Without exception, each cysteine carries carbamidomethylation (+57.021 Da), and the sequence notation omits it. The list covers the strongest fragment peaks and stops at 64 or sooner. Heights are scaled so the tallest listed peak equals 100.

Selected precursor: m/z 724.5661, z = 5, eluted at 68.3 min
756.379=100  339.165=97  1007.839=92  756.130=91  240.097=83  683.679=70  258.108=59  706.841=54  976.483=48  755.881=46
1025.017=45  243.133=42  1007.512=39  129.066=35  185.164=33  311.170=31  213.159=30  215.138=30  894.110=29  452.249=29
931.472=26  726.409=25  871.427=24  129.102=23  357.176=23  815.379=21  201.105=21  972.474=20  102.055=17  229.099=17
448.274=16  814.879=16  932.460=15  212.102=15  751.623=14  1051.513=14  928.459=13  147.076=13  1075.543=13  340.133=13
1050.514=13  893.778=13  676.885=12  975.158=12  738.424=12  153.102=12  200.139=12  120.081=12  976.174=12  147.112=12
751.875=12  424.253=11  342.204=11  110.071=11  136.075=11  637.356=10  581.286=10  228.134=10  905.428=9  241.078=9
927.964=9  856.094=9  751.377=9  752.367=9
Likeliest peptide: EQVLEPMLNGTEKTPPLITDYREYHTDTTVK (0.99)
Mods: none; Formula: C159H252N40O54S; Calculated mass: 3617.7923 Da; Organism: Homo sapiens
Peaks accounted for:
756.379=100 [?]  339.165=97 [b3-H2O]  1007.839=92 [y26+++ 13C]  756.130=91 [?]  240.097=83 [b2-H2O]  683.679=70 [y17+++]  258.108=59 [b2]  706.841=54 [y11++]  976.483=48 [y16++]  755.881=46 [?]
1025.017=45 [y17++]  243.133=42 [int. LE]  1007.512=39 [y26+++]  129.066=35 [?]  185.164=33 [int. VL-CO]  311.170=31 [?]  213.159=30 [int. VL]  215.138=30 [int. IT]  894.110=29 [y23+++ 13C]  452.249=29 [b4-H2O]
931.472=26 [y24+++]  726.409=25 [?]  871.427=24 [y14++]  129.102=23 [y1-H2O]  357.176=23 [b3]  815.379=21 [y13++ 13C]  201.105=21 [int. PM-CO]  972.474=20 [?]  102.055=17 [a1]  229.099=17 [int. PM]
448.274=16 [y4]  814.879=16 [y13++]  932.460=15 [?]  212.102=15 [?]  751.623=14 [?]  1051.513=14 [?]  928.459=13 [y15++ 13C]  147.076=13 [?]  1075.543=13 [y18++]  340.133=13 [?]
1050.514=13 [y27+++]  893.778=13 [y23+++]  676.885=12 [?]  975.158=12 [y25+++]  738.424=12 [?]  153.102=12 [?]  200.139=12 [int. QV-CO]  120.081=12 [?]  976.174=12 [?]  147.112=12 [y1]
751.875=12 [?]  424.253=11 [int. KTPP]  342.204=11 [int. VLE]  110.071=11 [imm(H)]  136.075=11 [imm(Y)]  637.356=10 [int. PPLITD]  581.286=10 [y14+++]  228.134=10 [int. QV]  905.428=9 [?]  241.078=9 [b2-NH3]
927.964=9 [y15++]  856.094=9 [?]  751.377=9 [?]  752.367=9 [?]

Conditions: Material from Homo sapiens was analysed. Sample details: extract: whole proteome; method: triplex SILAC (light/medium/heavy), basic reversed-phase fractionation, Q Exactive; silac mix: light lenalidomide 1 uM, medium lenalidomide 10 uM, heavy DMSO; fraction: 06. The digestion used trypsin. Peptides were fragmented with HCD.